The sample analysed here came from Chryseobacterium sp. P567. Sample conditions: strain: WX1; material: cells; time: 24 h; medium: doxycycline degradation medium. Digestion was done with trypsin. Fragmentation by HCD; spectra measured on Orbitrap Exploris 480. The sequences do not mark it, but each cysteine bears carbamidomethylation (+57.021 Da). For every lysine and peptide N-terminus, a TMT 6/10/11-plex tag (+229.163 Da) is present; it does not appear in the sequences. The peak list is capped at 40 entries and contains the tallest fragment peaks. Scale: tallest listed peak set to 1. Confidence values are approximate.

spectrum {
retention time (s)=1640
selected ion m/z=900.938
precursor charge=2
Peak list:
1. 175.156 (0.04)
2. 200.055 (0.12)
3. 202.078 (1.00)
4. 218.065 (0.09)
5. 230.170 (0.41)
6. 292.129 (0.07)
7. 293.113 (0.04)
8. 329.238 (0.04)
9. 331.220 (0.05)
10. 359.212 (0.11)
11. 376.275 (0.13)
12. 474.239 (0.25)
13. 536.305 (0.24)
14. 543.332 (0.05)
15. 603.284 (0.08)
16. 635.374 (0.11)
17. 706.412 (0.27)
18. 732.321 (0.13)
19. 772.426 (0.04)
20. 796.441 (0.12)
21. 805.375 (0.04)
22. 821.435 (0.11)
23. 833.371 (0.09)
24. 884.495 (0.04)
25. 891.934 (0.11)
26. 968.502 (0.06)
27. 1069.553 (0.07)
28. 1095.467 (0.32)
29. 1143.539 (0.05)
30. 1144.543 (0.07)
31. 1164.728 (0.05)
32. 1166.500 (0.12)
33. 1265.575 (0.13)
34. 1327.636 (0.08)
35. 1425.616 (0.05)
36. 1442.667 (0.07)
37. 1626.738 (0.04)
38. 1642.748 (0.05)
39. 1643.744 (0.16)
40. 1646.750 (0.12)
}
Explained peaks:
376.28 → y(1)
536.31 → y(2)
635.37 → y(3)
706.41 → y(4)
821.44 → y(5)
968.50 → y(6)
1069.55 → y(7)
1327.64 → y(9)
1442.67 → y(10)
359.21 → b(1)
474.24 → b(2)
603.28 → b(3)
732.32 → b(4)
833.37 → b(5)
1095.47 → b(7)
1166.50 → b(8)
1265.58 → b(9)
331.22 → a(1)
805.38 → a(5)
891.93 → prec-H2O^2+
230.17 → tag ion
Assignment: EDEETFDAVCK (99%)
Modified residues: only the fixed ones
Bond coverage: 10 of 10
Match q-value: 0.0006
Precursor neutral mass: 1799.861 Da
Order not shown by the fragments: none